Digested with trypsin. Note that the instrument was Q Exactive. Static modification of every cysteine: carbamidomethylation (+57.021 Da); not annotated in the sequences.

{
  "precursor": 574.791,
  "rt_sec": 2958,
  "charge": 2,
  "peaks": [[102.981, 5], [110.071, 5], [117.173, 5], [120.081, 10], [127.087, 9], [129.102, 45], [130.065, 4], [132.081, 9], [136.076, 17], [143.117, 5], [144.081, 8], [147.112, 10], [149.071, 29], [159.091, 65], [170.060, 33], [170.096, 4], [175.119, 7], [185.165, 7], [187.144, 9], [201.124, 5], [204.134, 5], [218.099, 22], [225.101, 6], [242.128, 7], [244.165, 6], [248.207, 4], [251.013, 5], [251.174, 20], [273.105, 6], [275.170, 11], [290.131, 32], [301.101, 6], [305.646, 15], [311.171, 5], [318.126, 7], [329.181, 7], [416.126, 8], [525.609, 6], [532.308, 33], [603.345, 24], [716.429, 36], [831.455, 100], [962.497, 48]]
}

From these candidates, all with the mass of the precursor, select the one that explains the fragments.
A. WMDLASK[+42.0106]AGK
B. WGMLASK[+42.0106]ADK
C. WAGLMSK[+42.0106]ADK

It's A: WMDLASK[+42.0106]AGK.

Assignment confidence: 99%
Fragment annotation:
129.102 → y1-H2O
143.117 → Imm-K(ac)
147.112 → y1
159.091 → Imm-W
204.134 → y2
275.170 → y3
290.131 → a2
311.171 → internal ASK[+42.0106]-H2O
318.126 → b2
329.181 → internal ASK[+42.0106]
532.308 → y5
603.345 → y6
716.429 → y7
831.455 → y8
962.497 → y9